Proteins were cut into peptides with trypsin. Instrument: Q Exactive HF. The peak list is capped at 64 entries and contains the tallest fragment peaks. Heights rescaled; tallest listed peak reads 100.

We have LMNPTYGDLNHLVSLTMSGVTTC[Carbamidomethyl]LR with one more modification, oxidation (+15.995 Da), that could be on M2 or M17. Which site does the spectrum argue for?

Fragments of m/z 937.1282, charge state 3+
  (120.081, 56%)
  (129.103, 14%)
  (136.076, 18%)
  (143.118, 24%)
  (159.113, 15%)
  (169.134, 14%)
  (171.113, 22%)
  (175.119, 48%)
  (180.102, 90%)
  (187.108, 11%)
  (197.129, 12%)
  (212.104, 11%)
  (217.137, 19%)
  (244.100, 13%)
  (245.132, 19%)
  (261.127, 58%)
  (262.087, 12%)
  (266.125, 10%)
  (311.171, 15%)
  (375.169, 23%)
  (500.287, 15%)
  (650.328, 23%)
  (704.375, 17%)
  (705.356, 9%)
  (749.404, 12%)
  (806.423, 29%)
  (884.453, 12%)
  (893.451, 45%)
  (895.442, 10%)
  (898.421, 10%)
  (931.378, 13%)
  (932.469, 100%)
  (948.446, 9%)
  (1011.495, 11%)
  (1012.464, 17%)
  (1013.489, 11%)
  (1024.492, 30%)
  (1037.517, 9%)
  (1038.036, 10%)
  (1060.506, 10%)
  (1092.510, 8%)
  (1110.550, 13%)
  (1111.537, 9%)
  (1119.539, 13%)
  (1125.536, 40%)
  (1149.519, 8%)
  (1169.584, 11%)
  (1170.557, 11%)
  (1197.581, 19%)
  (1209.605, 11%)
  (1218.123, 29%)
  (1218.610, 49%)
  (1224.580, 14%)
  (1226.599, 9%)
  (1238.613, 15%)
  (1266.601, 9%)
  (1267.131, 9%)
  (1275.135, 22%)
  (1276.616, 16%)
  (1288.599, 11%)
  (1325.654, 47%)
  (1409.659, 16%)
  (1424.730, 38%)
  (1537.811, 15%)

The evidence from b2+ at 261.127, y10+ at 1125.536 and y12+ at 1325.654 fits M2 and not M17. The site turns out to be M2: LM[Oxidation]NPTYGDLNHLVSLTMSGVTTC[Carbamidomethyl]LR.

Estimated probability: 0.99
Labelled peaks: y1+ (175.12), y5+ (650.33), y6+ (749.40), y7+ (806.42), y8+ (893.45), y9+ (1024.49), y10+ (1125.54), y11+ (1238.61), y12+ (1325.65), y13+ (1424.73), y14+ (1537.81), y19++ (1037.52), y21++ (1169.58), y22++ (1218.12), y23++ (1275.14), b2+ (261.13), b3+ (375.17), y20-NH3++ (1110.55), y22-NH3++ (1209.61), y23-NH3++ (1266.60), b2-CH4SO+ (197.13), b3-CH4SO+ (311.17), b16-H2O++ (884.45), internal VS-CO (159.11), internal VS (187.11), internal NP (212.10), internal M[Oxidation]N (262.09), imm. Y (136.08)